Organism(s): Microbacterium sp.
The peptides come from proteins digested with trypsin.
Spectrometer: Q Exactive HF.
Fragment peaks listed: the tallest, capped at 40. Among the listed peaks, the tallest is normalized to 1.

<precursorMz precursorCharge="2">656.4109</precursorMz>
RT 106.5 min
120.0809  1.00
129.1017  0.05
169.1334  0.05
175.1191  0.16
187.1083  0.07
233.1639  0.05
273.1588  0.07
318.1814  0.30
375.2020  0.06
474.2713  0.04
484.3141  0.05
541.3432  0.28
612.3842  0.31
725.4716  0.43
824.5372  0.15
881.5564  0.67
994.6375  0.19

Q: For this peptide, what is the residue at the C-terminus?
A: It is arginine (R).

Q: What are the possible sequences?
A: IGFLGVLAGPLVR (confidence 99%)

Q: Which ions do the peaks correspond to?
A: {"120.0809": "imm F", "881.5564": "y9", "725.4716": "y7", "612.3842": "y6", "318.1814": "b3", "541.3432": "y5", "994.6375": "y10", "175.1191": "y1", "824.5372": "y8", "375.2020": "internal-GFLG"}

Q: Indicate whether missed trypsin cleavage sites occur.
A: Zero missed sites.